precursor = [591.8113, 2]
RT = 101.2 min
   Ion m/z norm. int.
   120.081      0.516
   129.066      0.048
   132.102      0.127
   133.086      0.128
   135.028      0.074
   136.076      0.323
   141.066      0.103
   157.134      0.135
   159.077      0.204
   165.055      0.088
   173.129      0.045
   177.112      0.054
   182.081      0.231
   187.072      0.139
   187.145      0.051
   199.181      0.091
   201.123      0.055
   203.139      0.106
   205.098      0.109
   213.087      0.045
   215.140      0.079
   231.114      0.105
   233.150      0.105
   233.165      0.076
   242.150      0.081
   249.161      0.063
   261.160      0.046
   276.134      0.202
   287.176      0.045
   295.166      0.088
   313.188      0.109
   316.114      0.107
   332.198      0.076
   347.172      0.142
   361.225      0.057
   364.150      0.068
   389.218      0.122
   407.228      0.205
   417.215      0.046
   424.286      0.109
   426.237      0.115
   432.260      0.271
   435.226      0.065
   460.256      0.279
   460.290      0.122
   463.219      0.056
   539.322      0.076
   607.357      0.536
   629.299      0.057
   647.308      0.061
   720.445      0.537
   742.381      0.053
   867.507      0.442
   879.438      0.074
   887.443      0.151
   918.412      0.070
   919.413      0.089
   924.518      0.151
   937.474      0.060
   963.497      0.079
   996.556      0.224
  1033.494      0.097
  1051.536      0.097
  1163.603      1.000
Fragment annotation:
720.445,y6
607.357,y5
120.081,immonium F
867.507,y7
996.556,y8
159.077,a2
187.072,b2
132.102,y1
460.290,y4
316.114,b3
203.139,y2
1051.536,b9
879.438,b7
Peptide: GEEFLFRTAL (prob. 99%)
Modified residues: none; Theoretical neutral mass: 1181.6081 Da; Precursor mass error: -0.0 ppm; Source protein: TBC1 domain family member 14 (TBC1D14, Q9P2M4); Protein positions: 611-620; Order not shown by the fragments: G1-E2

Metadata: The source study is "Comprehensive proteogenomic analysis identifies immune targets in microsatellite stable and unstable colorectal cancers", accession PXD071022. Sample origin: Homo sapiens. Sample details: material: primary tumor tissue (colon); clinical group: colorectal adenocarcinoma; extract: HLA class I peptides (W6/32 immunoprecipitation). No protease was used to prepare these peptides. The measurements were made on Orbitrap Ascend.